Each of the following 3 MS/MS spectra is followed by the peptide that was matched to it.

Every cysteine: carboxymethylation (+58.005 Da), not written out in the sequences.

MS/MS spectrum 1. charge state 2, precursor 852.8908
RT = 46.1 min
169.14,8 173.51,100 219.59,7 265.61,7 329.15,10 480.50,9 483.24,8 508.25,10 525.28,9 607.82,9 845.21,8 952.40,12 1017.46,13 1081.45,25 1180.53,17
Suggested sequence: VDNPVVELDGDEM(+15.99)TR
Probability correct: 0.90
Modifications: oxidation on M13; Precursor neutral mass: 1703.767 Da
Annotated peaks:
* 329.15 = b3+
* 952.40 = y8+
* 1081.45 = y9+
* 1180.53 = y10+

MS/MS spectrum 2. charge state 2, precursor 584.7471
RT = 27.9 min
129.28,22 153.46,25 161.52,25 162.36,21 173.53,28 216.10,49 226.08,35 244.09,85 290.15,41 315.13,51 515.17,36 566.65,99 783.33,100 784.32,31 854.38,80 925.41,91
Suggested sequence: NEAASSFGDDR
Probability correct: 0.90
Modifications: none; Precursor neutral mass: 1167.480 Da
Annotated peaks:
* 216.10 = a2+
* 226.08 = b2-H2O+
* 244.09 = b2+
* 290.15 = y2+
* 315.13 = b3+
* 783.33 = y7+
* 854.38 = y8+
* 925.41 = y9+

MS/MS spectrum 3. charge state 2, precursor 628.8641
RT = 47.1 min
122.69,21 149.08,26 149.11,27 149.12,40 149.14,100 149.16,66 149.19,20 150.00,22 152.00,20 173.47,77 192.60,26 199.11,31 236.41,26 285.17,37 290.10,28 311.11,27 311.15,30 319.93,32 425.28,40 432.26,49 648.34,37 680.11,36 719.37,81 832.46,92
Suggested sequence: TPILIATDVASR
Probability correct: 0.90
Modifications: none; Precursor neutral mass: 1255.714 Da
Annotated peaks:
* 199.11 = b2+
* 425.28 = b4+
* 432.26 = y4+
* 648.34 = y6+
* 719.37 = y7+
* 832.46 = y8+

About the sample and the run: Taxon: Mytilus edulis. The protein sample was treated with trypsin for digestion. Acquisition instrument: Orbitrap Fusion.